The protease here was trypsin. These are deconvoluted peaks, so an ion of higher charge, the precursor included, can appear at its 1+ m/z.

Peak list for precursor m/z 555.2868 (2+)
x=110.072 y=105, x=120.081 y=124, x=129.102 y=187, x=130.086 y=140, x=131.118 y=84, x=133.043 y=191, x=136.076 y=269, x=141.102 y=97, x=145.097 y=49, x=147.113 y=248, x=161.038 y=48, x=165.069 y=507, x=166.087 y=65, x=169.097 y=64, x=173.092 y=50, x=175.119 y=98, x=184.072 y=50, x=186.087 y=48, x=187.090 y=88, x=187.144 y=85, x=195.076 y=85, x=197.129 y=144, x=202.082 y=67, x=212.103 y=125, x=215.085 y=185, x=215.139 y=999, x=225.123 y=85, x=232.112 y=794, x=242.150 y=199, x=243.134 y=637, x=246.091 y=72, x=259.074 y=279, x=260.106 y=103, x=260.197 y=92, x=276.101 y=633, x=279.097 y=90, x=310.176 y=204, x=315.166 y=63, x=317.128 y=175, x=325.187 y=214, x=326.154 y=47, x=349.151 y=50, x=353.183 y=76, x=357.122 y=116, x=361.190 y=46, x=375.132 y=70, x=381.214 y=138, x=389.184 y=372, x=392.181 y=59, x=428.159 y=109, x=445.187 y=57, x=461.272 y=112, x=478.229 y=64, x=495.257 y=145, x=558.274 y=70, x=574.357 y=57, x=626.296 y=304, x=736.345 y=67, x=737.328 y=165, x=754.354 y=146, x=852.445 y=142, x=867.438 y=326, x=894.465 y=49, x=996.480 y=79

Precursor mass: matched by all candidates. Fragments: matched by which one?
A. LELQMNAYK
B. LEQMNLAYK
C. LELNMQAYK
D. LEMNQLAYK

A fits best.

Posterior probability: 99%
Fragment assignments:
  129.102 y1-H2O
  130.086 y1-NH3
  136.076 imm. Y
  147.113 y1
  215.139 a2
  225.123 b2-H2O
  243.134 b2
  310.176 y2
  317.128 internal MNA
  349.151 internal NAY
  381.214 y3
  445.187 internal QMNA
  478.229 y4-NH3
  495.257 y4
  626.296 y5
  737.328 y6-NH3
  754.354 y6
  867.438 y7
  996.480 y8